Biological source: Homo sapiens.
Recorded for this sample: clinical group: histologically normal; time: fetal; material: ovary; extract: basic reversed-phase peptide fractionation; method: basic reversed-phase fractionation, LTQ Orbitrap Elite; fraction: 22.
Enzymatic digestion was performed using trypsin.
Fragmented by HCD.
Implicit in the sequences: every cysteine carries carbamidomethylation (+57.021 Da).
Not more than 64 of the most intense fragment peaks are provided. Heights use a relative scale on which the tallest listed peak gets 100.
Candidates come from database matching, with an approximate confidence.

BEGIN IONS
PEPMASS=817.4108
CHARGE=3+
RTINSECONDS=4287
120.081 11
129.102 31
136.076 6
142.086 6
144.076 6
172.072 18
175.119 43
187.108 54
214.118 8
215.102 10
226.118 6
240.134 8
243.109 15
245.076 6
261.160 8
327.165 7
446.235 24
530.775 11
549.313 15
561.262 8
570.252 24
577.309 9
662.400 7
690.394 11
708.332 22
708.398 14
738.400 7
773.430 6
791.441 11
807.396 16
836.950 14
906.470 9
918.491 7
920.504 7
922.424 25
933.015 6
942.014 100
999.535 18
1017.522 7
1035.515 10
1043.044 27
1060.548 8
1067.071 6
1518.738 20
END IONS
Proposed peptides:
* [Carbamyl]-QAPQTIHLPSGEILDVFDAAER: highly likely
Modified residues: carbamylation on the N-terminus
Cleavages seen: 10 of 21
Protein: Cytoplasmic aconitate hydratase (ACO1, P21399)
Residues: 737-758
Species: Homo sapiens
Observed mass: 2449.211 Da
Fragment assignments: imm(F) = 120.081; a1 = 144.076; b1 = 172.072; y1 = 175.119; b2 = 243.109; int(PQT) = 327.165; y4 = 446.235; y5 = 561.262; int(PQTIH) = 577.309; int(PQTIHL) = 690.394; y6 = 708.332; y7 = 807.396; y8 = 922.424; y9 = 1035.515; y14 = 1518.738